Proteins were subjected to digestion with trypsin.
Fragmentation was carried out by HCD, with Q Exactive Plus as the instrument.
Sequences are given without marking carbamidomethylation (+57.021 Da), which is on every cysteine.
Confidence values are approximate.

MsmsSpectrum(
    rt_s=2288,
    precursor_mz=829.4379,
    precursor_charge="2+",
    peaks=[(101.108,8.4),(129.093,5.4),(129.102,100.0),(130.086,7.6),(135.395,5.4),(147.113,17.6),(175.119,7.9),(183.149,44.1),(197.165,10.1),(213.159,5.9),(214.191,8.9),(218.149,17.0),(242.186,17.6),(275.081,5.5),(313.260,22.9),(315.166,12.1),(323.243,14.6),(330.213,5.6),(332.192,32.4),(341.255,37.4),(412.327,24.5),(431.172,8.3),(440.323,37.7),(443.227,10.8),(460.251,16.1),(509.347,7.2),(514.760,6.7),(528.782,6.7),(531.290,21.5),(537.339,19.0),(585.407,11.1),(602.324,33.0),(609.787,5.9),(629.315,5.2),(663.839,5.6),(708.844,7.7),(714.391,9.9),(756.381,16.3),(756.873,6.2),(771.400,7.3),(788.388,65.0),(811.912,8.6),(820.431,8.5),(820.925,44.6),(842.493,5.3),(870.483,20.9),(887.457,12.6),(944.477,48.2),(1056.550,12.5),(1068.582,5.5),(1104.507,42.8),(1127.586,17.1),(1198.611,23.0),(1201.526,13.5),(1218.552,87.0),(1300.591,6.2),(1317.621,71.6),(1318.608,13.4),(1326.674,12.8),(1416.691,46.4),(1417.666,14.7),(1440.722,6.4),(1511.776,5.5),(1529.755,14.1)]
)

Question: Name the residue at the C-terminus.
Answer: K, lysine.

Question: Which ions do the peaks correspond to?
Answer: 147.113 [y1 +K] | 218.149 [y2 +A] | 332.192 [y3 +N] | 460.251 [y4 +Q] | 531.290 [y5 +A] | 602.324 [y6 +A] | 788.388 [y8 +GE] | 887.457 [y9 +V] | 944.477 [y10 +G] | 1104.507 [y11 +C] | 1218.552 [y12 +N] | 1317.621 [y13 +V] | 1416.691 [y14 +V] | 708.844 [y14^2+] | 242.186 [b2 +KI] | 341.255 [b3 +V] | 440.323 [b4 +V] | 714.391 [b6 +NC] | 870.483 [b8 +GV] | 1056.550 [b10 +GE] | 528.782 [b10^2+] | 1127.586 [b11 +A] | 1198.611 [b12 +A] | 1326.674 [b13 +Q] | 663.839 [b13^2+] | 1440.722 [b14 +N] | 756.381 [b15^2+ +A] | 129.102 [y1-H2O] | 130.086 [y1-NH3] | 315.166 [y3-NH3] | 443.227 [y4-NH3] | 1201.526 [y12-NH3] | 1300.591 [y13-NH3] | 756.873 [y15-NH3^2+] | 323.243 [b3-H2O] | 537.339 [b5-NH3] | 101.108 [a1] | 214.191 [a2] | 313.260 [a3] | 412.327 [a4] | 842.493 [a8] | 820.431 [prec-H2O^2+] | 820.925 [prec-NH3^2+] | 213.159 [int. IV] | 275.081 [int. NC] | 431.172 [int. VNCG]

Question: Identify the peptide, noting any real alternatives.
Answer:
1. KIVVNCGVGEAAQNAK (near certain)

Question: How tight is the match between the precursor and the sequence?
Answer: The calculated m/z is 829.4381, so the error is -0.3 ppm.